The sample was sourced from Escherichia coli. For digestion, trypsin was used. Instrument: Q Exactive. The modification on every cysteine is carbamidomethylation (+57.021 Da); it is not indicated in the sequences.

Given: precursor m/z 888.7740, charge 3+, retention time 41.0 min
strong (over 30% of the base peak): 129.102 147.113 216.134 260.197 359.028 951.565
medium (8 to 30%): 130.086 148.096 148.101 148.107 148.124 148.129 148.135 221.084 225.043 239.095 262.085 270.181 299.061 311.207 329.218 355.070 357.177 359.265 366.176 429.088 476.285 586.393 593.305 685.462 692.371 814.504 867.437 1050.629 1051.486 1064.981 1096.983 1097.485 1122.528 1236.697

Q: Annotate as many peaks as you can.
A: 147.113 = y1, 260.197 = y2, 359.265 = y3, 586.393 = y5, 685.462 = y6, 814.504 = y7, 951.565 = y8, 476.285 = y8++, 1050.629 = y9, 1236.697 = y11, 216.134 = b2, 329.218 = b3, 1051.486 = b9, 1096.983 = b19++, 129.102 = y1-H2O, 130.086 = y1-NH3, 311.207 = b3-H2O, 867.437 = prec-CH4SO+++, 262.085 = int NM[+15.9949], 357.177 = int LEN, 366.176 = int EVH, 1097.485 = b19++ iso1

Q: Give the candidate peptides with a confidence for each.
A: SKLENM[+15.9949]FANM[+15.9949]TEGEVHEVNIVLK (prob. 0.99)

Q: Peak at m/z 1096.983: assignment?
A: You are looking at b19++ at m/z 1096.983, which corresponds to the first 19 residues (SKLENMFANMTEGEVHEVN), charge 2+.

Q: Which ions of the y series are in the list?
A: y1, y2, y3, y5, y6, y7, y8, y9 and y11.